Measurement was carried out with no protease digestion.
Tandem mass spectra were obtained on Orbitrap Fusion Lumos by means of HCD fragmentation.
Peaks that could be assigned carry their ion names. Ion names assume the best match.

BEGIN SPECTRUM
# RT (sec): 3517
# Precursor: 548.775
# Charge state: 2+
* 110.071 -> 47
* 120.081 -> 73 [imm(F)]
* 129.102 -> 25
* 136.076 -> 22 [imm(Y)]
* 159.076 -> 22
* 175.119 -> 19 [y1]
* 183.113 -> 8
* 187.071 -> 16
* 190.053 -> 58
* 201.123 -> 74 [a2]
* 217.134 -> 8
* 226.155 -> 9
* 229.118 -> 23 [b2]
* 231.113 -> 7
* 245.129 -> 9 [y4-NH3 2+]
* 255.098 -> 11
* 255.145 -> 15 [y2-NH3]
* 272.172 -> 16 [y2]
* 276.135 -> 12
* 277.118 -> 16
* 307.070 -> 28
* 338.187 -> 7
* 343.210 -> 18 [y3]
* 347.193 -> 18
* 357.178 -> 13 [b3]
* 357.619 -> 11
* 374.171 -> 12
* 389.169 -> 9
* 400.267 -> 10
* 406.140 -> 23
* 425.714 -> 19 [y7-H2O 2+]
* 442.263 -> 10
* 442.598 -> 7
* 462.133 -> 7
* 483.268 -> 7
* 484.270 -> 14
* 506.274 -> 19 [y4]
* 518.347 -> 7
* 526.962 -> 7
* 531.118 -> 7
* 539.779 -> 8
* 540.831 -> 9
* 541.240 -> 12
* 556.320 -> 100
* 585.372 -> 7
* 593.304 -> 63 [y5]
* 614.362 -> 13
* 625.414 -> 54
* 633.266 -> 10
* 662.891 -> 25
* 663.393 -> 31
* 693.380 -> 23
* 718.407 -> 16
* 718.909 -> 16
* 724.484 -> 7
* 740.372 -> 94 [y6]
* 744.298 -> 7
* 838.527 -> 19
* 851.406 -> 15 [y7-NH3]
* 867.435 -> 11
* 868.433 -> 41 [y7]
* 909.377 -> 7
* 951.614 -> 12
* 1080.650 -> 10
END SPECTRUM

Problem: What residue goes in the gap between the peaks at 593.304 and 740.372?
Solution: Taking the difference yields 147.068, in agreement with phenylalanine (F), residue mass 147.068.

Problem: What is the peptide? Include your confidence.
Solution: {"DLQFSYAPR": "99%"}

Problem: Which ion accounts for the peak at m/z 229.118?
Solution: The signal at m/z 229.118 corresponds to b2, namely the first 2 residues (DL), charge 1+.